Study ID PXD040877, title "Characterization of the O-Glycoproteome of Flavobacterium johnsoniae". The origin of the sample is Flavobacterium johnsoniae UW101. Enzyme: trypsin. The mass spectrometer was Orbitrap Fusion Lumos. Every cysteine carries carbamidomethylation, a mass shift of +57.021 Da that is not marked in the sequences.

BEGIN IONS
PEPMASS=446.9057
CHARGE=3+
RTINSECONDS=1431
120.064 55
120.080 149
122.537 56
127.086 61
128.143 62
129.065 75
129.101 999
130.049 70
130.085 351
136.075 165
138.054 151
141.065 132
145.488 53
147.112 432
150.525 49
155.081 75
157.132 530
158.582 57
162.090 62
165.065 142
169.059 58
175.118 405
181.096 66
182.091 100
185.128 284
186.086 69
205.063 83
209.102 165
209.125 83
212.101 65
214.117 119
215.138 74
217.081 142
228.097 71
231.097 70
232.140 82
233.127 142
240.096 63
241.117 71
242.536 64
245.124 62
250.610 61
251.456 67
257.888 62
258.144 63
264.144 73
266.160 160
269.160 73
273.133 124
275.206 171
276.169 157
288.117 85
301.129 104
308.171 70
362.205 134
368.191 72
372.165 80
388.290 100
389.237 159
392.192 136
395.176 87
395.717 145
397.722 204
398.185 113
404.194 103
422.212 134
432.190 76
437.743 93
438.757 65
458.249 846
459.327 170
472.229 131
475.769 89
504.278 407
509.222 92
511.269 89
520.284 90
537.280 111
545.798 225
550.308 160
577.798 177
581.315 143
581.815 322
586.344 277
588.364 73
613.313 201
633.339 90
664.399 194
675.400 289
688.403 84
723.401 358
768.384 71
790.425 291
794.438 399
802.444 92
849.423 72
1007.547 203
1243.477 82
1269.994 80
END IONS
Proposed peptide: LAM(ox)GGVAHKPWR
Est. probability: 0.99
Modified residues: oxidation on M3; Error: -5.5 ppm; Cleavages seen: 9 of 11; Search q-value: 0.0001; From protein: Molybdopterin dehydrogenase, FAD-binding (Fjoh_4201, A5FC65); Protein positions: 259-270; Order not shown by the fragments: G5-V6, P10-W11
Labelled peaks:
175.118 → y1
458.249 → y3
586.344 → y4
723.401 → y5
362.205 → y5++
794.438 → y6
397.722 → y6++
475.769 → y8++
1007.547 → y9
504.278 → y9++
577.798 → y10++
613.313 → y11++
185.128 → b2
545.798 → y10-CH4SO++
581.315 → y11-CH4SO++
157.132 → a2
214.117 → GGV internal
308.171 → VAH internal